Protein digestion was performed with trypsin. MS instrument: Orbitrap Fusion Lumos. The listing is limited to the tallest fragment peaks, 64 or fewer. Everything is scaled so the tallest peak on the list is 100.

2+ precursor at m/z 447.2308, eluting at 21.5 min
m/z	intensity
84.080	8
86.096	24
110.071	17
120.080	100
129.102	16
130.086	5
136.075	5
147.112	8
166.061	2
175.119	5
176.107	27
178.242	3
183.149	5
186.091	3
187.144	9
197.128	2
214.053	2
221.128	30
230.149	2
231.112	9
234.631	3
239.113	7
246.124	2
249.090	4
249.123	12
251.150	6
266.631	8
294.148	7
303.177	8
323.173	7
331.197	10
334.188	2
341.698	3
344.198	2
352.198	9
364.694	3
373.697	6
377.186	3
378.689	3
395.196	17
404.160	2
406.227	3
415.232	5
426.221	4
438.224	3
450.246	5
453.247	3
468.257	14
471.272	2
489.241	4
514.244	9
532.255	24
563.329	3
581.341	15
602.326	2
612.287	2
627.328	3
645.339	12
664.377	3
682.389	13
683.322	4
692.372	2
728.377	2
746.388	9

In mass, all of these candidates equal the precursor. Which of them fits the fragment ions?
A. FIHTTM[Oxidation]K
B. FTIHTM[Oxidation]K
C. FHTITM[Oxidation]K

Which one? B, FTIHTM[Oxidation]K.

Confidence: 99%
Fragment annotation: 84.080 = imm K-NH3 | 86.096 = imm L/I | 110.071 = imm H | 120.080 = imm F | 129.102 = y1-H2O | 130.086 = y1-NH3 | 147.112 = y1 | 221.128 = a2 | 230.149 = y2-CH4SO | 231.112 = b2-H2O | 234.631 = y4-CH4SO^2+ | 239.113 = internal-HT | 249.090 = internal-TM[Oxidation] | 249.123 = b2 | 251.150 = internal-IH | 266.631 = y4^2+ | 294.148 = y2 | 323.173 = y5^2+ | 331.197 = y3-CH4SO | 334.188 = internal-TIH-H2O | 341.698 = y6-CH4SO^2+ | 344.198 = b3-H2O | 352.198 = internal-TIH | 364.694 = y6-H2O^2+ | 373.697 = y6^2+ | 377.186 = y3-H2O | 395.196 = y3 | 415.232 = precursor-CH4SO^2+ | 438.224 = precursor-H2O^2+ | 453.247 = internal-TIHT | 468.257 = y4-CH4SO | 514.244 = y4-H2O | 532.255 = y4 | 581.341 = y5-CH4SO | 627.328 = y5-H2O | 645.339 = y5 | 682.389 = y6-CH4SO | 728.377 = y6-H2O | 746.388 = y6